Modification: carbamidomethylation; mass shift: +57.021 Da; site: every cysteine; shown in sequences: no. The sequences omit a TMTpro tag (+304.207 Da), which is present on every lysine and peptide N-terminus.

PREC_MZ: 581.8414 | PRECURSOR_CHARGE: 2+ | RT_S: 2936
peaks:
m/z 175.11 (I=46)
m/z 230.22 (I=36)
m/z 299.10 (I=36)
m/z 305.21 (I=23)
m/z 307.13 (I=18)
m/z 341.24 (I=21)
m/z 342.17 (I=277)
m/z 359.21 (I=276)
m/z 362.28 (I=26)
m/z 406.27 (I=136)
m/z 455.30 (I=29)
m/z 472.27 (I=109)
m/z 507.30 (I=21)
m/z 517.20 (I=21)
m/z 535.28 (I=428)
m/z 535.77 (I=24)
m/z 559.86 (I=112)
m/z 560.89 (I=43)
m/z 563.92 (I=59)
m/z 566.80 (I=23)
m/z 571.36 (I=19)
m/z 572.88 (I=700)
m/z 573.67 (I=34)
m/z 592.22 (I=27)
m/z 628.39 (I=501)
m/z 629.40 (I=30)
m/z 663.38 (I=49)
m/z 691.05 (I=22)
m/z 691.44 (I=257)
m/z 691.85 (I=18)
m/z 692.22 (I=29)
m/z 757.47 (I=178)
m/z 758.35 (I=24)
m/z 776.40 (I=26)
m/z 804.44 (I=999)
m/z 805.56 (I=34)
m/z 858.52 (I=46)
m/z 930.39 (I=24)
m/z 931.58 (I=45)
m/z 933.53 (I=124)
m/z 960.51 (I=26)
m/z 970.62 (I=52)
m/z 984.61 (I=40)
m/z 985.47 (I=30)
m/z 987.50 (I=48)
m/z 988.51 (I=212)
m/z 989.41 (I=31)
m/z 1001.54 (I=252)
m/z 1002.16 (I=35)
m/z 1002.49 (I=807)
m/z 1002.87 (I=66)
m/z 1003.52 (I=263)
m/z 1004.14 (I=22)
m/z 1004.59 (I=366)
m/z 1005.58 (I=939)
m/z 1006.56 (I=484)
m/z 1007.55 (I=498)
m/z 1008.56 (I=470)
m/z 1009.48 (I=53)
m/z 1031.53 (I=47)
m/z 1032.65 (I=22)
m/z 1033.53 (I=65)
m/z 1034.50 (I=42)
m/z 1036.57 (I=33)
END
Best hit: TEGVIPSR, probability 99%
Mods: only the fixed ones
Elemental formula: C44[13C]7H88N12[15N]2O16
Theoretical neutral mass: 1161.6678 Da
Mass error: +0.4 ppm
Cleavages seen: 6 of 7
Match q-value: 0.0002
Precursor neutral mass: 1161.668 Da
Peak labels: 175.11 = y1, 359.21 = y3, 472.27 = y4, 571.36 = y5, 628.39 = y6, 757.47 = y7, 406.27 = b1, 535.28 = b2, 592.22 = b3, 691.44 = b4, 804.44 = b5, 988.51 = b7, 341.24 = y3-H2O, 342.17 = y3-NH3, 455.30 = y4-NH3, 970.62 = b7-H2O, 507.30 = a2, 663.38 = a4, 572.88 = p-H2O++, 629.40 = y6 13C, 758.35 = y7 13C, 805.56 = b5 13C, 989.41 = b7 13C

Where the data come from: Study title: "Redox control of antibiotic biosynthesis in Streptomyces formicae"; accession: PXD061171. The sample originates from Streptomyces formicae. Sample details: material: whole-cell biomass; medium: SFM agar; time: 5 days growth. Digestion protease: trypsin. Note that the data were acquired on Orbitrap Eclipse with CID fragmentation. Fragment tolerance: 0.5 m/z.